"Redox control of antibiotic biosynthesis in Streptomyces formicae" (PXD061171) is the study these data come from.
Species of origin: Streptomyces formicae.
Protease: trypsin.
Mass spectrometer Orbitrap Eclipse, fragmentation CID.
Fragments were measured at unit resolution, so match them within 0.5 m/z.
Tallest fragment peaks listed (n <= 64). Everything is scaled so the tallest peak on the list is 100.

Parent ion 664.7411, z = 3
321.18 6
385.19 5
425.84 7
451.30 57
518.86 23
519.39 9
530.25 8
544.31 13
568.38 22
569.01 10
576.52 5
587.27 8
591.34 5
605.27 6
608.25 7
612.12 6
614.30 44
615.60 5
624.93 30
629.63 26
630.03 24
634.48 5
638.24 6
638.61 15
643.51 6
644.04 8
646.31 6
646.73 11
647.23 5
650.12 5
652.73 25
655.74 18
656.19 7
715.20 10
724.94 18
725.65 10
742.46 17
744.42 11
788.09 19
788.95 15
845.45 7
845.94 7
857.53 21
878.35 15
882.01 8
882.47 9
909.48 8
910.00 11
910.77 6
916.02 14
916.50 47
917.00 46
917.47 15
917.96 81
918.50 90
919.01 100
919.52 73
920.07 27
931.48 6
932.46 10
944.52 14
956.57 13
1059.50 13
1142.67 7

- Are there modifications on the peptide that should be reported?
  Yes. Reportable: a TMTpro tag on the N-terminus and a TMTpro tag on K2.

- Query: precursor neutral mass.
  Neutral mass = 3 × (m/z − 1.00728) = 1991.201 Da.

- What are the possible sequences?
  [TMTpro]-LK[TMTpro]GEVIAEQLQR
Estimated probability: 99%

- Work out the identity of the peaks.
  624.93 b6++
518.86 b4++
568.38 b5++
857.53 y7
788.09 y11++
724.94 b8++
956.57 y8
544.31 y4
910.00 b11++
744.42 y6
425.84 b2++
1142.67 y10
845.45 b10++

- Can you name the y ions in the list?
  y4, y6, y7, y8, y10 and y11.

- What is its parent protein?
  RNA methyltransferase, TrmA family (KY5_6029, A0A291QHQ1), residues 120 to 131.

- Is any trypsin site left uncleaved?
  The chain stayed uncut after K2, which makes 1.

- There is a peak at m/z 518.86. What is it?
  Ion b4++ is the peak at m/z 518.86: the first 4 residues (LKGE), charge 2+.